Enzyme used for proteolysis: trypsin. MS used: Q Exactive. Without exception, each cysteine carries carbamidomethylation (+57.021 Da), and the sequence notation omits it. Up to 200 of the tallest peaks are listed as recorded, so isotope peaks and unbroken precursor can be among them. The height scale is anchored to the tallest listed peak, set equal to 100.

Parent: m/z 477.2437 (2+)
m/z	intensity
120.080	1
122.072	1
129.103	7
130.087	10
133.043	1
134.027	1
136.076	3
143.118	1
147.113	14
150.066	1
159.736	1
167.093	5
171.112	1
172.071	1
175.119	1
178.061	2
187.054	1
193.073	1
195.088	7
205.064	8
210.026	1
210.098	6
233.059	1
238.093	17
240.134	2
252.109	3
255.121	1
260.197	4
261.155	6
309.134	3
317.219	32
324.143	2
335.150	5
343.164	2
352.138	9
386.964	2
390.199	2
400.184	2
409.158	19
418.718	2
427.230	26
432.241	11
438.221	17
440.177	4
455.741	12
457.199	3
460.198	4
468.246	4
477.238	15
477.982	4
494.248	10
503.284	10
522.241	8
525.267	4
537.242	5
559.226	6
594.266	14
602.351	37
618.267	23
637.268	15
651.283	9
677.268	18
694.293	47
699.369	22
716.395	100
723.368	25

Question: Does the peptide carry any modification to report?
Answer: Yes, it has carbamylation on the N-terminus.

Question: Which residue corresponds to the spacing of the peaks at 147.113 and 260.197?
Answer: The two peaks differ by 113.084; this matches leucine or isoleucine (L/I), residue mass 113.084.

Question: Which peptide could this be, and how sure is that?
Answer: {"[Carbamyl]-GHNGLDGLK": "90%"}

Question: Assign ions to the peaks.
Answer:
y7	716.395
b7	694.293
y6	602.351
y3	317.219
y8 2+	427.230
y7-NH3	699.369
b4	409.158
b7-NH3	677.268
b2	238.093
b6	637.268
y1	147.113
y4	432.241
a5	494.248
y1-NH3	130.087
b3	352.138
b5	522.241
y1-H2O	129.103
a2	210.098
y2	260.197
internal-HNG	309.134
internal-HN	252.109
internal-NGLD	400.184
a3	324.143
y8-NH3 2+	418.718
internal-GLDG	343.164
internal-NG	172.071
internal-GL-CO	143.118
internal-GL	171.112